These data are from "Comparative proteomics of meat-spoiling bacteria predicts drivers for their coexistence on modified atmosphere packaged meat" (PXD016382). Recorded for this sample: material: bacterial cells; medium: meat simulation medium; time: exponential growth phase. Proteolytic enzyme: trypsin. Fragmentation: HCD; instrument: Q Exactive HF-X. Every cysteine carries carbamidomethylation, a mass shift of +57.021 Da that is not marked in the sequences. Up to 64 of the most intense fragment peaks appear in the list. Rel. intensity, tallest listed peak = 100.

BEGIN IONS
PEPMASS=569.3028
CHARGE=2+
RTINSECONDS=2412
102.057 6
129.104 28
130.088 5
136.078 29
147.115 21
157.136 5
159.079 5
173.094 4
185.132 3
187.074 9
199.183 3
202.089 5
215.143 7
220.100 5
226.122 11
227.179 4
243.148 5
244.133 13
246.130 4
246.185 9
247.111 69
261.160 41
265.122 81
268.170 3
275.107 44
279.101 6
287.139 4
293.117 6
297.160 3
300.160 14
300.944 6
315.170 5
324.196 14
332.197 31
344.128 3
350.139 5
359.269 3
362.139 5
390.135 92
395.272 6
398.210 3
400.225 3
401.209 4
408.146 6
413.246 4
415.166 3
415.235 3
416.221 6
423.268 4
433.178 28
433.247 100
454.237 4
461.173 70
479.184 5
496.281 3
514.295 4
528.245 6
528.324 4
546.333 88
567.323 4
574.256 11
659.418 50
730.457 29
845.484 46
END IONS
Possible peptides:
* EYDALITANK - confident
Modified residues: none; Explained intensity: 81%; Bonds covered: 8 of 9; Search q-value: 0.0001; Source protein: Peptide ABC transporter substrate-binding protein (oppA, A0A1D2KMJ9); Precursor neutral mass: 1136.591 Da; Order taken from the database: E1-Y2
Ion assignments: y1 = 147.115, y2 = 261.160, y3 = 332.197, y4 = 433.247, y5 = 546.333, y6 = 659.418, y7 = 730.457, y8 = 845.484, b2 = 293.117, b3 = 408.146, b4 = 479.184, y1-H2O = 129.104, y1-NH3 = 130.088, y2-H2O = 243.148, y2-NH3 = 244.133, y3-NH3 = 315.170, y4-H2O = 415.235, y4-NH3 = 416.221, y5-H2O = 528.324, b2-H2O = 275.107, b3-H2O = 390.135, b4-H2O = 461.173, b5-H2O = 574.256, a1 = 102.057, a2 = 265.122, int. AL-CO = 157.136, int. DA-CO = 159.079, int. TA = 173.094, int. AL = 185.132, int. DA = 187.074, int. LI-CO = 199.183, int. IT = 215.143, int. LI = 227.179, int. YD = 279.101, int. TAN = 287.139, int. DAL = 300.160, int. YDA = 350.139, int. ITAN = 400.225, int. DALI = 413.246, immonium Y = 136.078